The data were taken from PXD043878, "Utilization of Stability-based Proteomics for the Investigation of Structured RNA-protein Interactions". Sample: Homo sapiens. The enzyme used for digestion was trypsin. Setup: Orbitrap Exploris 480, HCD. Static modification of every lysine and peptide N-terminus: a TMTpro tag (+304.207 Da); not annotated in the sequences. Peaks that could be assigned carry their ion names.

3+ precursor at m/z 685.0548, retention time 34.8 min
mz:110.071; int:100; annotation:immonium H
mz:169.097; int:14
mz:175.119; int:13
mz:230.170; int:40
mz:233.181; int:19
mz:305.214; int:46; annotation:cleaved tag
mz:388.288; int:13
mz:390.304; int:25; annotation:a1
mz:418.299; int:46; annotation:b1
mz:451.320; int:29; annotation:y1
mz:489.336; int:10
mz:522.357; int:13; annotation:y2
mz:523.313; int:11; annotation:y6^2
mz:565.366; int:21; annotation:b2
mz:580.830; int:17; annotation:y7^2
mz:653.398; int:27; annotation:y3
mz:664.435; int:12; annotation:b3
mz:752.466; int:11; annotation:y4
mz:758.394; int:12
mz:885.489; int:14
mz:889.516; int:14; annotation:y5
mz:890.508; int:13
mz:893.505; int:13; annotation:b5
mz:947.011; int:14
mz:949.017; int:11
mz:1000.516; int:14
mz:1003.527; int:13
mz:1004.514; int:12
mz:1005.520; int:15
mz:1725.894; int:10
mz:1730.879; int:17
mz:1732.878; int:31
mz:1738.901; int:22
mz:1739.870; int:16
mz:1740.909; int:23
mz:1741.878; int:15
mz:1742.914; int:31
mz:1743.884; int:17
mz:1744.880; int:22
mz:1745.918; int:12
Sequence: IFVNDDRHVMAK
Assignment confidence: 99%
Precursor mass error: -0.5 ppm
Explained intensity: 47%
Bonds covered: 10 of 11
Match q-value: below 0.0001
Protein: Interleukin enhancer-binding factor 3 (ILF3, Q12906)
Position in protein: 6-17
Protein's organism: Homo sapiens
Neutral mass: 2052.143 Da